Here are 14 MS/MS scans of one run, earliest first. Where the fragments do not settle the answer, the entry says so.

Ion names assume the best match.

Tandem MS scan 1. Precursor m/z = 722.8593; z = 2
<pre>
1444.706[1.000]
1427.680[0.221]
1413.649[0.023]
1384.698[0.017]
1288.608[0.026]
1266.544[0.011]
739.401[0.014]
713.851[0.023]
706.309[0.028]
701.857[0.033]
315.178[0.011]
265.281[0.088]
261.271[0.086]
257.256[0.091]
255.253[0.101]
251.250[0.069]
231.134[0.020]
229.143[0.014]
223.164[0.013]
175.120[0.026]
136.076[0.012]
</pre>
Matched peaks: 175.120 is y1; 706.309 is y7; 739.401 is b3; 713.851 is precursor-H2O 2+; 1444.706 is precursor; 136.076 is imm Y
Likeliest peptide: (+304.21)-RYDSNSGGER
How sure: 0.60
Neutral mass: 1443.704 Da

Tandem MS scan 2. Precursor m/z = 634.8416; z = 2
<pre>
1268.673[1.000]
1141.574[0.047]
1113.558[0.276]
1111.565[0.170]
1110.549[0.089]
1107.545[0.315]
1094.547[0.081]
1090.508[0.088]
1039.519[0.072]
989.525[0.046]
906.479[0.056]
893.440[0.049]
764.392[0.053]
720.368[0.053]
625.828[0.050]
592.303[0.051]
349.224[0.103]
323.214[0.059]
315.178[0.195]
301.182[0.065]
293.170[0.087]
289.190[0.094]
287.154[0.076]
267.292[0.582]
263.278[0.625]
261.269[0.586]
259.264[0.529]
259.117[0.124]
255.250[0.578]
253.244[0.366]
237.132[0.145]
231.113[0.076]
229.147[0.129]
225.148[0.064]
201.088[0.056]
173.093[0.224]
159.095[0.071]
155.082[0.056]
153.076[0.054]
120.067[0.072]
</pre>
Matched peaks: 592.303 is y6; 764.392 is y8; 893.440 is y9; 906.479 is b7; 1094.547 is b9; 989.525 is b8-H2O; 625.828 is precursor-H2O 2+; 1268.673 is precursor
Likeliest peptide: (+304.21)-AEATAASTSR
How sure: 0.90
Bonds covered: 5 of 9; Neutral mass: 1267.669 Da

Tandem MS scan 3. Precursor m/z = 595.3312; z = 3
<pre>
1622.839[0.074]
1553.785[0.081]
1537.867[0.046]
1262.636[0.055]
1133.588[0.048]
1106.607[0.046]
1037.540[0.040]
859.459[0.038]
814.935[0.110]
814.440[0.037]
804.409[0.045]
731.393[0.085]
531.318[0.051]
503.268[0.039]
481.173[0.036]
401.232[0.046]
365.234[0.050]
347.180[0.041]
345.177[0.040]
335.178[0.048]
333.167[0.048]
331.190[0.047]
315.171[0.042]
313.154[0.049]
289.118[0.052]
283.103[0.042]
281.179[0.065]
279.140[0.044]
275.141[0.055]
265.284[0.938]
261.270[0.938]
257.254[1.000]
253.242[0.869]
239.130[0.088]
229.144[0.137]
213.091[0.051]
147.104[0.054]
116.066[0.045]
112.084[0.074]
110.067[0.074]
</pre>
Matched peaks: 503.268 is b6 2+; 1133.588 is b7; 1262.636 is b8; 531.318 is b2-NH3; 731.393 is b4-NH3; 859.459 is b5-NH3
Likeliest peptide: (+304.21)-SRAEQEQEAK(+304.21)
How sure: 0.90
Bonds covered: 3 of 9; Source protein: Ran-binding protein 3 (Ranbp3, A0A8C2MWX0); Position in protein: 504-513; Neutral mass: 1782.972 Da

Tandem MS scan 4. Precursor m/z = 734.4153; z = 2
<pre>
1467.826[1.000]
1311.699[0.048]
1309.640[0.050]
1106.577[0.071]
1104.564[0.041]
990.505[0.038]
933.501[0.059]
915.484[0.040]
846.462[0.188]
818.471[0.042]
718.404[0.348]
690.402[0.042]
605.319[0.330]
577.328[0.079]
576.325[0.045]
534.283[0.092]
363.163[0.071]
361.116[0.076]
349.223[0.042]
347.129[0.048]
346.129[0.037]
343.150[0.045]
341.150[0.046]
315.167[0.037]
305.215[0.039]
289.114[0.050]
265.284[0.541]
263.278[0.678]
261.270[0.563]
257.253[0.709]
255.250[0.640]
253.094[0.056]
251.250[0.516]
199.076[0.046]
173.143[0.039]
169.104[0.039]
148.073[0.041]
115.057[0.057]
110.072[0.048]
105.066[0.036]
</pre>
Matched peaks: 576.325 is b3; 1467.826 is precursor; 305.215 is whole tag
Likeliest peptide: (+304.21)-AEAPTDQK(+304.21)
How sure: 0.60
Neutral mass: 1466.816 Da

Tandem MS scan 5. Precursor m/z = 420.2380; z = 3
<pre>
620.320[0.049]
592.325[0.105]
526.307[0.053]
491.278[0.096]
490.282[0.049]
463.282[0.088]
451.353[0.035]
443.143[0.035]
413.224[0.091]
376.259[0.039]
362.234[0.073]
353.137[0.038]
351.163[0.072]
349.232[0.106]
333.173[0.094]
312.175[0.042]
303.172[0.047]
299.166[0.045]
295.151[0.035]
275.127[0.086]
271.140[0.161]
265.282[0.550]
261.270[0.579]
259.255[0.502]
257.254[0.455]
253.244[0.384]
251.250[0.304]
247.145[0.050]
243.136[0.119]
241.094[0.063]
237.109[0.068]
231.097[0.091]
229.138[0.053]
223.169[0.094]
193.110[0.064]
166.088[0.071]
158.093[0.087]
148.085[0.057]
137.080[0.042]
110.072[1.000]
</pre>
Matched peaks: 312.175 is y2; 413.224 is y3; 526.307 is y4; 362.234 is b1; 491.278 is b2; 620.320 is b3; 158.093 is y1-NH3; 295.151 is y2-NH3; 463.282 is a2; 592.325 is a3; 110.072 is imm H
Likeliest peptide: (+304.21)-GEELLTHR
How sure: 0.98
Bonds covered: 6 of 7; Neutral mass: 1257.692 Da

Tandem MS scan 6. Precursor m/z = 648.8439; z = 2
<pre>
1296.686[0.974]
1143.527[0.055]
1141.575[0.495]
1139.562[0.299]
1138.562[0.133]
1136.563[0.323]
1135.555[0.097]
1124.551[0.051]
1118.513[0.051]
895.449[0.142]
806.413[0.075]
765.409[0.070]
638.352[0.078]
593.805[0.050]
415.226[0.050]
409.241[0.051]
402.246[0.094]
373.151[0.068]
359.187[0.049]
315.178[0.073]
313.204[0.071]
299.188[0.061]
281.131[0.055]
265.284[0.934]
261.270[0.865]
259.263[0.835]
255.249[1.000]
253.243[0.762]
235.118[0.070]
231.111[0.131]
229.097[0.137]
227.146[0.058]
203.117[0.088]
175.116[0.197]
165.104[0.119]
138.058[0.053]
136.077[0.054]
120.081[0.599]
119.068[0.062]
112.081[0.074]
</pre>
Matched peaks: 175.116 is y1; 402.246 is y3; 806.413 is y6; 638.352 is b3; 895.449 is b5; 1296.686 is precursor; 120.081 is imm F
Likeliest peptide: (+304.21)-GEFQEVQR
How sure: 0.85
Bonds covered: 4 of 7; Neutral mass: 1295.673 Da

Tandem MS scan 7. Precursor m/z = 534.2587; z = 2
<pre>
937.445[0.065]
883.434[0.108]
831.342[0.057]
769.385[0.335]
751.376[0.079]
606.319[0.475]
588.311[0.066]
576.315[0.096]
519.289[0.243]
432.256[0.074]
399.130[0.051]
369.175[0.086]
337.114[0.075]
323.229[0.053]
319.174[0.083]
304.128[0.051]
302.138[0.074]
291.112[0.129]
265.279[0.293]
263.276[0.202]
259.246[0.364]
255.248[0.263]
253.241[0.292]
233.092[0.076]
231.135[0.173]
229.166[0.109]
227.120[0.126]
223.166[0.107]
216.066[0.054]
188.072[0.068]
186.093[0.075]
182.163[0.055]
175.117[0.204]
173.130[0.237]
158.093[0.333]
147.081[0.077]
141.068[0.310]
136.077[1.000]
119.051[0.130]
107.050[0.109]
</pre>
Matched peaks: 175.117 is y1; 319.174 is y3; 432.256 is y4; 519.289 is y5; 606.319 is y6; 769.385 is y7; 883.434 is y8; 158.093 is y1-NH3; 588.311 is y6-H2O; 751.376 is y7-H2O; 937.445 is y9-NH3; 136.077 is imm Y
Likeliest peptide: (+42.01)-AANYSSIGSR
How sure: 0.99
Bonds covered: 7 of 9; Source protein: Transmembrane protein 43 (Tmem43, G3GS14); Position in protein: 2-11; Neutral mass: 1066.503 Da

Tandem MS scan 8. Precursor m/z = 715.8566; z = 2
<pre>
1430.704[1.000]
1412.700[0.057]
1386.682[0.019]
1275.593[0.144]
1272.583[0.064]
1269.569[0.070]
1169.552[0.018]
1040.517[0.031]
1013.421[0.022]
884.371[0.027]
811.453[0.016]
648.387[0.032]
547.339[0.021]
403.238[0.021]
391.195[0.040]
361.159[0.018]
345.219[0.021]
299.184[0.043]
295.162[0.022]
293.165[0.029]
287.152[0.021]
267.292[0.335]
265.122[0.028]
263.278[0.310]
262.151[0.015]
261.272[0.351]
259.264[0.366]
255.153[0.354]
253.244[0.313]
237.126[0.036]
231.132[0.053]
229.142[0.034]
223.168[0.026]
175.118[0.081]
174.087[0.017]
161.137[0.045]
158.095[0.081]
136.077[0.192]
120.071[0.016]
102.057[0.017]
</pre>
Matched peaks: 175.118 is y1; 262.151 is y2; 391.195 is y3; 884.371 is y7; 1013.421 is y8; 547.339 is b2; 648.387 is b3; 811.453 is b4; 1040.517 is b6; 1169.552 is b7; 158.095 is y1-NH3; 1430.704 is precursor; 136.077 is imm Y
Likeliest peptide: (+304.21)-LETYNDESR
How sure: 0.90
Bonds covered: 7 of 8; Source protein: Replication protein A subunit (Rpa1, A0A8C2LNG9); Position in protein: 583-591; Neutral mass: 1429.699 Da

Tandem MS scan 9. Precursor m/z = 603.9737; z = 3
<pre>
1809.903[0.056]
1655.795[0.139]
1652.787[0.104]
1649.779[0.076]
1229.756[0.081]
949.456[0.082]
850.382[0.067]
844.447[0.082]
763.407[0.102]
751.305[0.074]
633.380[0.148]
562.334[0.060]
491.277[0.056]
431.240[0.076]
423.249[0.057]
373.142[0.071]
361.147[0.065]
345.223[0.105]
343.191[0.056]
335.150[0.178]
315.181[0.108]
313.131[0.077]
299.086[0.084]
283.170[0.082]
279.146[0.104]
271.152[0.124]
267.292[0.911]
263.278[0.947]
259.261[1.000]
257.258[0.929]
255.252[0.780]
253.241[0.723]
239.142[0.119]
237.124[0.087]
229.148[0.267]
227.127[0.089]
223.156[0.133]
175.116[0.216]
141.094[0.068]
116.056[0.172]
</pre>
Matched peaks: 175.116 is y1; 335.150 is y2; 751.305 is y6; 850.382 is y7; 949.456 is y8; 431.240 is b5 2+; 844.447 is b5-NH3; 1809.903 is precursor
Likeliest peptide: (+304.21)-GRVEDVVVSDDC(+57.02)R
How sure: 0.90
Bonds covered: 5 of 12; Source protein: Glucosamine 6-phosphate N-acetyltransferase (Gnpnat1, G3I6H6); Position in protein: 117-129; Neutral mass: 1808.899 Da

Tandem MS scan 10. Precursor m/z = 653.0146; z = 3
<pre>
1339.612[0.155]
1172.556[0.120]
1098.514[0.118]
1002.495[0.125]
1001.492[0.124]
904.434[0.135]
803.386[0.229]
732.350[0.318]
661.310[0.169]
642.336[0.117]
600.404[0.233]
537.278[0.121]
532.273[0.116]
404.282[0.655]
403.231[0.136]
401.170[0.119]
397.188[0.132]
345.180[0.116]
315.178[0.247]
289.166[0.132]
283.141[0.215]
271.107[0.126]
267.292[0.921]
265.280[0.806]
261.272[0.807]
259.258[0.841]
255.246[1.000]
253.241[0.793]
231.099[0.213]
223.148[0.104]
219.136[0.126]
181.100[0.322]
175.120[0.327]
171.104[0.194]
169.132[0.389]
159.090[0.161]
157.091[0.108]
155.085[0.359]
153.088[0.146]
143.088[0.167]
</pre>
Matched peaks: 175.120 is y1; 403.231 is y3; 532.273 is y4; 661.310 is y5; 732.350 is y6; 803.386 is y7; 904.434 is y8; 1001.492 is y9; 1172.556 is y12; 404.282 is b1; 600.404 is b3; 1098.514 is y11-NH3; 1339.612 is y14-H2O; 401.170 is AAEE internal; 1002.495 is y9 M+1
Likeliest peptide: (+304.21)-VPVQGGGGPTAAEEEVR
How sure: 0.99
Bonds covered: 11 of 16; Source protein: O-acyltransferase (Dgat1, A0A8C2N2P0); Position in protein: 19-35; Neutral mass: 1956.022 Da

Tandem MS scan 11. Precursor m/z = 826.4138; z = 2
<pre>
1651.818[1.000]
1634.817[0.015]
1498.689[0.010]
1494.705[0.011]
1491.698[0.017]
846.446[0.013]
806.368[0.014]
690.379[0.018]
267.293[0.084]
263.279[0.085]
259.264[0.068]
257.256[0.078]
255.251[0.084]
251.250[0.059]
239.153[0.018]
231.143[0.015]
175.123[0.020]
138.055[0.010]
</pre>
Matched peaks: 846.446 is y7; 1651.818 is precursor
Likeliest peptide: (+304.21)-AEGEDEFQIPGR
How sure: 0.60
Neutral mass: 1650.813 Da

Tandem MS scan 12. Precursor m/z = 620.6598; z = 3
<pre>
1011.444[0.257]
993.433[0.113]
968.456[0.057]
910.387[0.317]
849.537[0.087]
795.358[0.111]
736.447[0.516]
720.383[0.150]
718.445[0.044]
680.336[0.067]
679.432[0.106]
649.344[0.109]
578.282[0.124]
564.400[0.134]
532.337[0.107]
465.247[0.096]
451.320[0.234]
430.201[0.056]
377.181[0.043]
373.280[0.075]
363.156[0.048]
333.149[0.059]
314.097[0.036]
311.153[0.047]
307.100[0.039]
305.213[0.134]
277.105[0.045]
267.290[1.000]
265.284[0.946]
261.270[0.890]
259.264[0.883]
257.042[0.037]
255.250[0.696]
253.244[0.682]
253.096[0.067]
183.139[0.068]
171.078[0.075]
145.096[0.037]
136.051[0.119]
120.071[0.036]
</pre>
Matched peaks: 451.320 is y1; 564.400 is y2; 679.432 is y3; 736.447 is y4; 849.537 is y5; 465.247 is b1; 680.336 is b3; 795.358 is b4; 910.387 is b5; 1011.444 is b6; 718.445 is y4-H2O; 993.433 is b6-H2O; 305.213 is whole tag
Likeliest peptide: (+304.21)-C(+57.02)NTDDTIGDLK(+304.21)
How sure: 0.99
Bonds covered: 9 of 10; Neutral mass: 1858.958 Da

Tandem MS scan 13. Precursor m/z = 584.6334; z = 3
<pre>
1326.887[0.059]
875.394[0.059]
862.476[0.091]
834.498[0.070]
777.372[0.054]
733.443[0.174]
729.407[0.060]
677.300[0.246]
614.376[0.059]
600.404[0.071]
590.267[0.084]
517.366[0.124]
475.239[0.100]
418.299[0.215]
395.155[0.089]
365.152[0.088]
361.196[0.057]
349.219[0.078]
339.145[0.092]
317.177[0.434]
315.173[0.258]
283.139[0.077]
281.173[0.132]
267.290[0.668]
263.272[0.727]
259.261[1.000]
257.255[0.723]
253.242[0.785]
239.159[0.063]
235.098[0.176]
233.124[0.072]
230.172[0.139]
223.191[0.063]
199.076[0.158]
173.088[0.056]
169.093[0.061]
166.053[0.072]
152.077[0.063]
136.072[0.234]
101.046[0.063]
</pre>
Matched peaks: 361.196 is y2; 475.239 is y3; 590.267 is y4; 677.300 is y5; 418.299 is b1; 517.366 is b2; 733.443 is b4; 862.476 is b5; 600.404 is b3-H2O
Likeliest peptide: (+304.21)-LVTDENVSDNWR
How sure: 0.90
Bonds covered: 8 of 11; Neutral mass: 1750.878 Da

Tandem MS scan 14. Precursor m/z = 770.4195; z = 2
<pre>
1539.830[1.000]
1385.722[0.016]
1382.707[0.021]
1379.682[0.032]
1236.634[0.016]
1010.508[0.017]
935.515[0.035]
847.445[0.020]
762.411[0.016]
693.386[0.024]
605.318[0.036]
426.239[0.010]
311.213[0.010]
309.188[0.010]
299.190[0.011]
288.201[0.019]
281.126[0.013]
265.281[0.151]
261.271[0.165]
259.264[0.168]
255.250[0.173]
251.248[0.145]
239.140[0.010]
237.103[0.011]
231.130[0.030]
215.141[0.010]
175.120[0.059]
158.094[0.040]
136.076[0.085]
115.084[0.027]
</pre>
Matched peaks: 175.120 is y1; 288.201 is y2; 693.386 is y5; 935.515 is y7; 605.318 is b3; 847.445 is b5; 1010.508 is b6; 158.094 is y1-NH3; 1539.830 is precursor; 136.076 is imm Y
Likeliest peptide: (+304.21)-GQDIEYIEIR
How sure: 0.90
Bonds covered: 5 of 9; Source protein: DNA repair protein RAD50 (Rad50, A0A9J7GEE0); Position in protein: 1157-1166; Neutral mass: 1538.824 Da

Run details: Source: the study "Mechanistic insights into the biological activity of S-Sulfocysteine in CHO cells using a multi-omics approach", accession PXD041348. The sample under study is from Cricetulus griseus. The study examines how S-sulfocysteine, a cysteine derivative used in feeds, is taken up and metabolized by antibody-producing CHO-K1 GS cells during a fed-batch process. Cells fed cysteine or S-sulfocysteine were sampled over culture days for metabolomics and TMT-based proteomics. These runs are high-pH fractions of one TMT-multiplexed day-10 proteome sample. Sample conditions: run type: fraction series; strain: CHO-K1 GS; material: cells; extract: tryptic peptides, high pH reversed-phase fraction; fraction: fraction 1. Proteolysis: trypsin. Acquired on timsTOF Pro.